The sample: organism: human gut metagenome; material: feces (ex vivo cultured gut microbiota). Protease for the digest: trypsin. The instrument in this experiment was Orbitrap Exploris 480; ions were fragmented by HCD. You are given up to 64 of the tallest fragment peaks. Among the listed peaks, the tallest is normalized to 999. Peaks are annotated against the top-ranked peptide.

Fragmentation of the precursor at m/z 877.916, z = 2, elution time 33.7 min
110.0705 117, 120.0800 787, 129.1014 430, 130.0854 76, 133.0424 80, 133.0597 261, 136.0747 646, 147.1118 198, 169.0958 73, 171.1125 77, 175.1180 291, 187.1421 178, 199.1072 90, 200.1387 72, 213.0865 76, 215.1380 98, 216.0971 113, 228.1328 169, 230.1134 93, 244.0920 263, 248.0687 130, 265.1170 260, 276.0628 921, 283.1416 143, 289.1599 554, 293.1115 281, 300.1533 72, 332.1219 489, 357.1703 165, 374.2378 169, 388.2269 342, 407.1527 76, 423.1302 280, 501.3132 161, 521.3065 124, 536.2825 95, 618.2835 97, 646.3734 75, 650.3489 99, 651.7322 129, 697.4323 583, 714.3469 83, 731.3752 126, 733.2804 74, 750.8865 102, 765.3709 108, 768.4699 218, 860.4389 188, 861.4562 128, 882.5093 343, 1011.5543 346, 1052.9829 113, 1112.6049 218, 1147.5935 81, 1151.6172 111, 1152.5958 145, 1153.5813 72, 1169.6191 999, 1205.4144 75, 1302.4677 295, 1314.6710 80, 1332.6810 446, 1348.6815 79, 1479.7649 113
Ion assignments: 175.1180 is y1, 289.1599 is y3, 388.2269 is y4, 501.3132 is y5, 697.4323 is y7, 768.4699 is y8, 882.5093 is y9, 1011.5543 is y10, 1112.6049 is y11, 1169.6191 is y12, 1332.6810 is y13, 276.0628 is b2, 423.1302 is b3, 1151.6172 is y12-H2O, 1152.5958 is y12-NH3, 1314.6710 is y13-H2O, 731.3752 is y14-H2O++, 248.0687 is a2, 169.0958 is internal-AP, 216.0971 is internal-EN-CO, 244.0920 is internal-EN, 120.0800 is imm(F), 133.0424 is imm(C(cam)), 136.0747 is imm(Y)
Assignment: DC(cam)FYGTENAPVIVGGR
Estimated confidence: almost certain
Monoisotopic mass: 1753.8094 Da
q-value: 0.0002
Residues the ladder does not order: D1-C2, P10-V11